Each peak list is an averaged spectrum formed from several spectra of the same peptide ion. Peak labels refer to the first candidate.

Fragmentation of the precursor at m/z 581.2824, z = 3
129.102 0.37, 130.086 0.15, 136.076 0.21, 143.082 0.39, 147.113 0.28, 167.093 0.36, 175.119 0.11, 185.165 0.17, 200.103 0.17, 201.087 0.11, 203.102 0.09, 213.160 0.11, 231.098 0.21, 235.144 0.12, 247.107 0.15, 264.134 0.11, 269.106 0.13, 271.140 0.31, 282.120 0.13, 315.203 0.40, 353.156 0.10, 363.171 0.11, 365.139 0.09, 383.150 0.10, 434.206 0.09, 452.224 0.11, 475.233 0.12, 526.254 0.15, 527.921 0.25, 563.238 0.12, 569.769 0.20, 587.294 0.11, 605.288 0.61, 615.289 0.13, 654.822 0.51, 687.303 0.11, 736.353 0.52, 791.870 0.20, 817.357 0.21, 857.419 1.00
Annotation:
- 147.113: y1
- 315.203: y3
- 475.233: y4
- 857.419: y8
- 526.254: y9^2+
- 569.769: y10^2+
- 605.288: y11^2+
- 654.822: y12^2+
- 736.353: y13^2+
- 143.082: b2
- 271.140: b3
- 434.206: b4
- 129.102: y1-18
- 130.086: y1-17
- 791.870: y14-17^2+
- 200.103: AQ internal
- 282.120: SH[Carbamidomethyl] internal
- 353.156: ASH[Carbamidomethyl] internal
- 363.171: AQY internal
- 452.224: VASH[Carbamidomethyl] internal
- 136.076: Imm-Y
Putative IDs:
  AAQYVASH[Carbamidomethyl]PGEVC[Carbamidomethyl]PAK: very strong, 99%
Modified residues: carbamidomethylation on H8 and carbamidomethylation on C13
Monoisotopic mass: 1740.8254 Da
Organism: Escherichia coli
Stretches of unproven order: P9-V12, P14-A15

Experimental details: Sampled organism(s): Escherichia coli. Fragmentation technique: HCD.